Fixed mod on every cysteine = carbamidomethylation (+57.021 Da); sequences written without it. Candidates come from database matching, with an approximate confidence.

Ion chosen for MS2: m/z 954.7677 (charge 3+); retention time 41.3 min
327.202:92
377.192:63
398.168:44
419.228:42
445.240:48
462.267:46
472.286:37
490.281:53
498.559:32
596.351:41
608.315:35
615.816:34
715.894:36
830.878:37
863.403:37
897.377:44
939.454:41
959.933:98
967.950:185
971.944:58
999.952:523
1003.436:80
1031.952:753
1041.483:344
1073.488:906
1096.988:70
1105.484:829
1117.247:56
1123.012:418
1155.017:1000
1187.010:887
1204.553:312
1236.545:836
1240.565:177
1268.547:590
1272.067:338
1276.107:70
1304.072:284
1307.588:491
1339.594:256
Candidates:
1) ALAAYYFGSEEAM[+15.9949]IRLDM[+15.9949]SEFMER (prob. 0.40)
2) ALAAYYFGSEEAMIRLDM[+15.9949]SEFM[+15.9949]ER (prob. 0.40)
3) ALAAYYFGSEEAM[+15.9949]IRLDMSEFM[+15.9949]ER (prob. 0.05)
Annotation for the first candidate:
327.202 → b4
419.228 → internal LAAY
830.878 → y13(2+)
959.933 → y15(2+)
999.952 → y17-CH4SO(2+)
1003.436 → y16(2+)
1031.952 → y17(2+)
1073.488 → b10
1096.988 → y18-NH3(2+)
1105.484 → y18(2+)
1155.017 → y19-CH4SO(2+)
1187.010 → y19(2+)
1236.545 → y20-CH4SO(2+)
1268.547 → y20(2+)
1272.067 → y21-CH4SO(2+)
1304.072 → y21(2+)
1307.588 → y22-CH4SO(2+)
1339.594 → y22(2+)

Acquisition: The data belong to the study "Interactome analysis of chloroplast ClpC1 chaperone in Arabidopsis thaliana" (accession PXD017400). The sample derives from Arabidopsis thaliana. Strep-Tactin XT affinity purification, SDS-PAGE, 6 gel slices per lane, in-gel trypsin digestion, nanoLC C18 100 min gradient, Q Exactive data-dependent MS/MS. Sample details: material: rosette leaf, StrepTactin affinity eluate. Proteolysis: trypsin. Instrument for these spectra: Q Exactive.